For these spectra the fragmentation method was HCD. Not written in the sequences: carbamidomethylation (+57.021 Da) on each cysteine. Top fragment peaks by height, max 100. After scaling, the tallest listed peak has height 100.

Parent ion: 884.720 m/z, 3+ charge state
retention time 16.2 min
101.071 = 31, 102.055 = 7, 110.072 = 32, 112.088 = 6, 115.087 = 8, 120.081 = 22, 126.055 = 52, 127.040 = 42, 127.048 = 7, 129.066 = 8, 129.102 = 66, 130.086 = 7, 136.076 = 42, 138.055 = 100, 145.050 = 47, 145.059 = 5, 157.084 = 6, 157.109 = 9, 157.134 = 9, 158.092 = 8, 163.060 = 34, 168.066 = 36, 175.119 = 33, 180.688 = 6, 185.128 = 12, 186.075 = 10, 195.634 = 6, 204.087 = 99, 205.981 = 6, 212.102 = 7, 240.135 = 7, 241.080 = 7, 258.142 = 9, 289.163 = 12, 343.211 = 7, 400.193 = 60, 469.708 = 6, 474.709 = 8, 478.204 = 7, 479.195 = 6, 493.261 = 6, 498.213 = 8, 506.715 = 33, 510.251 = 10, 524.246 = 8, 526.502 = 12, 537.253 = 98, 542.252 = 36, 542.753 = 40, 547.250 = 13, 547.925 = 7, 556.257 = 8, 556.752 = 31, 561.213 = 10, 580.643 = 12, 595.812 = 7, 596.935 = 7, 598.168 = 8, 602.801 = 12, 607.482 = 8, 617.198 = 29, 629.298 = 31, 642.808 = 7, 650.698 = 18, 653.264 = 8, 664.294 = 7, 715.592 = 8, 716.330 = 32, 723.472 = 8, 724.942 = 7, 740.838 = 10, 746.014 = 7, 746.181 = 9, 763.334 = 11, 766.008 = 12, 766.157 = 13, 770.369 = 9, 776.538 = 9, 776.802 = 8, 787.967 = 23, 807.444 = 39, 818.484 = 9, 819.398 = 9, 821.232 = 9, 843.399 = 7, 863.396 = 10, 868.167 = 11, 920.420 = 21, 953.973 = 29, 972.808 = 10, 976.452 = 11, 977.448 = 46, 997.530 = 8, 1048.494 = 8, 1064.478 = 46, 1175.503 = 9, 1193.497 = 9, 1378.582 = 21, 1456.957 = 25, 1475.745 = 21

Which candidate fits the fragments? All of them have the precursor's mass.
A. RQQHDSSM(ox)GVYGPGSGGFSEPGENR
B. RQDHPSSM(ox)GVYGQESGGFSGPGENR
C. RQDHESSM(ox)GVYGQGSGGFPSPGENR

Candidate B. Matched b and y ion counts: 3 for A, 15 for B and 4 for C.

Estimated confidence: 99%
Annotation: 101.07: Imm-Q | 102.06: Imm-E | 110.07: Imm-H | 112.09: Imm-R-NH3 | 120.08: Imm-F | 136.08: Imm-Y | 157.11: y_1-H2O | 158.09: y_1-NH3 | 175.12: y_1 | 212.10: GPG internal | 289.16: y_2 | 400.19: b_3 | 478.20: b_8 2+ | 506.72: b_9 2+ | 537.25: b_4 | 547.25: b_10-H2O 2+ | 556.26: b_10 2+ | 629.30: y_6 | 716.33: y_7 | 863.40: y_8 | 920.42: y_9 | 977.45: y_10 | 1064.48: y_11 | 1175.50: y_12-H2O | 1193.50: y_12 | 1378.58: y_14